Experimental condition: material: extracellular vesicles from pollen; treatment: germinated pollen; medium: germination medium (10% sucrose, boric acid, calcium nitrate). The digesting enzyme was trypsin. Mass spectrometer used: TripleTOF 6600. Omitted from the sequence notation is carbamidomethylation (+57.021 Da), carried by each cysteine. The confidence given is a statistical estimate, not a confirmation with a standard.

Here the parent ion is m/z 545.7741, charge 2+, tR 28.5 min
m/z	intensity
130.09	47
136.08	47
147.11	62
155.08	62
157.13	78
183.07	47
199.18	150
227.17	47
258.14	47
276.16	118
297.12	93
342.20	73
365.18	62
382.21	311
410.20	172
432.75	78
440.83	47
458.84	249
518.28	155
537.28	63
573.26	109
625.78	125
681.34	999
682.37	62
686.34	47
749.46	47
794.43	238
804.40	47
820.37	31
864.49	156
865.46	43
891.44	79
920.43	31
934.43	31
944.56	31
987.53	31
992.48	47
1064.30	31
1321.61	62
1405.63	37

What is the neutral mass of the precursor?
Mass (neutral) 1089.534 Da, computed as (m/z − 1.00728) × 2.

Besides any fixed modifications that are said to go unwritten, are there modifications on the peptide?
Yes, the peptide has cyclisation to pyroglutamate on the N-terminus.

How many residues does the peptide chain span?
9 residues in total.

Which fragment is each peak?
y1-NH3 at 130.09, immonium Y at 136.08, y1 at 147.11, y2-H2O at 258.14, y2 at 276.16, b3 at 297.12, a4 at 382.21, b4 at 410.20, y4 at 518.28, b5 at 573.26, y5 at 681.34, b6 at 686.34, y6 at 794.43, y7 at 865.46

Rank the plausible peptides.
(pyro)-QNAIYLEEK
Est. probability: 99%
Alternative assignments: -

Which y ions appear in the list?
y1, y2, y4, y5, y6 and y7.

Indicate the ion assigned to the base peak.
m/z 681.34 = y5; the last 5 residues (YLEEK), charge 1+.